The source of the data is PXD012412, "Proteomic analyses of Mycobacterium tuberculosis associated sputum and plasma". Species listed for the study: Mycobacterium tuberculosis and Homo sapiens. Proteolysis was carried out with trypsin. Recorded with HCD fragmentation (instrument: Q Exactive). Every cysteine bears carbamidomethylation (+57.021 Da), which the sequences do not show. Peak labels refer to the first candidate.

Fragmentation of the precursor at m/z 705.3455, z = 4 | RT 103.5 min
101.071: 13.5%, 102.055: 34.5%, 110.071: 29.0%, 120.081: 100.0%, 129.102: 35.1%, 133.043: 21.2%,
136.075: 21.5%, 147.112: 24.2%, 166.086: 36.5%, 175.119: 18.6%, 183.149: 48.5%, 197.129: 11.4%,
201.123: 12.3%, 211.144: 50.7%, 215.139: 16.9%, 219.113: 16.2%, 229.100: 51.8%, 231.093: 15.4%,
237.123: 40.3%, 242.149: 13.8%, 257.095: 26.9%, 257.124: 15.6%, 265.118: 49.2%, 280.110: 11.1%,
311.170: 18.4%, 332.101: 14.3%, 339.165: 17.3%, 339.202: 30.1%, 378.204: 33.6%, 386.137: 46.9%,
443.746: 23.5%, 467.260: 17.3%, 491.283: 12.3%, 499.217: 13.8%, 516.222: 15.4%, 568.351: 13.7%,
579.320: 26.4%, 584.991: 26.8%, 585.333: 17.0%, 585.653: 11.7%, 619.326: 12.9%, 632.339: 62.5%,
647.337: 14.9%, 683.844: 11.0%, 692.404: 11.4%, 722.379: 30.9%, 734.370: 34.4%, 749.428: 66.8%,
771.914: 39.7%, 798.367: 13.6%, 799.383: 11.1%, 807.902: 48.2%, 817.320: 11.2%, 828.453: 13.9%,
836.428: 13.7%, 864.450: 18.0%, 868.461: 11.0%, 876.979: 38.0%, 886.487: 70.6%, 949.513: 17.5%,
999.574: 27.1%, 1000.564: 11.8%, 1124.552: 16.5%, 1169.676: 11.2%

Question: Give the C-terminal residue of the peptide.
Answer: Arginine [R].

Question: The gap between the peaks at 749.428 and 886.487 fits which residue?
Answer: The match is histidine (H): gap 137.059, residue mass 137.059.

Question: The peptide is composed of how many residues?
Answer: 27 amino acid residues.

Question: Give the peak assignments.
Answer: 175.119 y1 | 579.320 y5 | 692.404 y6 | 749.428 y7 | 886.487 y8 | 443.746 y8^2 | 999.574 y9 | 1169.676 y11 | 722.379 y13^2 | 771.914 y14^2 | 828.453 y15^2 | 876.979 y16^2 | 584.991 y16^3 | 257.124 b3 | 516.222 b5 | 491.283 y9-H2O^2 | 868.461 y16-NH3^2 | 339.165 b4-NH3 | 817.320 b8-H2O | 101.071 a1 | 242.149 internal GIA | 332.101 internal CNG | 110.071 imm. H | 120.081 imm. F | 133.043 imm. C(cam)

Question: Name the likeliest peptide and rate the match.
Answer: QAGVCFGDSGSPLVCNGLIHGIASFVR [0.99]

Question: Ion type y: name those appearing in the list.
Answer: y1, y5, y6, y7, y8, y9, y11, y13, y14, y15 and y16.